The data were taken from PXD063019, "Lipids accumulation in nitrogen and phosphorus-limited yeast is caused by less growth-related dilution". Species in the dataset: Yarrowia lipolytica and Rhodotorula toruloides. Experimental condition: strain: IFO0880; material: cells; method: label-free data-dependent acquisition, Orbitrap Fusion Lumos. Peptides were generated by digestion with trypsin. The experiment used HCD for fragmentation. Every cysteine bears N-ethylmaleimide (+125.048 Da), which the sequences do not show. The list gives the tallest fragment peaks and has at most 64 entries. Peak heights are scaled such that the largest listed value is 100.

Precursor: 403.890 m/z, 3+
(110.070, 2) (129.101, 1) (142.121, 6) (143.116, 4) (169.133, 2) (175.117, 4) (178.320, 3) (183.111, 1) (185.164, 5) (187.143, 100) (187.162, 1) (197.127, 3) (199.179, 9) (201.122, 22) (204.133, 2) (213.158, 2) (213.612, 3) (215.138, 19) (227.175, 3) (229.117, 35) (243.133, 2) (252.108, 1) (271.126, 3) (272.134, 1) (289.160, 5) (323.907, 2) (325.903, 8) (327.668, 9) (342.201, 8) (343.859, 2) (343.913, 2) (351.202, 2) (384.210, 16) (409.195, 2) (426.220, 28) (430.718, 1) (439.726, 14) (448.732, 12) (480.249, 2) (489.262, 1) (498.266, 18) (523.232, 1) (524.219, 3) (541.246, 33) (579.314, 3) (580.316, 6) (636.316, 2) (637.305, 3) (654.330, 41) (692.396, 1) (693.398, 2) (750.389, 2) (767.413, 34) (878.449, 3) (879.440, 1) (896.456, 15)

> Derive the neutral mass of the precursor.
Neutral mass = 3 × (m/z − 1.00728) = 1208.648 Da.

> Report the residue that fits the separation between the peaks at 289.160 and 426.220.
Between the peaks lies a gap of 137.060, matching histidine (H), for which the residue mass is 137.059.

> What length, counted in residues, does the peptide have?
10 residues long.

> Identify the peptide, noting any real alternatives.
TIVEIIDHNR
Conf.: 0.99

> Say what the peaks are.
immonium H at 110.070, y(1) at 175.117, int IV-CO at 185.164, a(2) at 187.143, b(2)-H2O at 197.127, int II-CO at 199.179, int VE-CO at 201.122, int IV at 213.158, y(3)²⁺ at 213.612, b(2) at 215.138, int II at 227.175, int VE at 229.117, int EI at 243.133, int HN at 252.108, y(4)²⁺ at 271.126, y(2)-NH3 at 272.134, y(2) at 289.160, y(5)²⁺ at 327.668, int IVE at 342.201, y(6)²⁺ at 384.210, y(3)-NH3 at 409.195, y(3) at 426.220, y(7)-H2O²⁺ at 439.726, y(7)²⁺ at 448.732, y(8)-H2O²⁺ at 489.262, y(8)²⁺ at 498.266, y(4)-H2O at 523.232, y(4)-NH3 at 524.219, y(4) at 541.246, y(5)-H2O at 636.316, y(5)-NH3 at 637.305, y(5) at 654.330, y(6)-NH3 at 750.389, y(6) at 767.413, y(7)-H2O at 878.449, y(7) at 896.456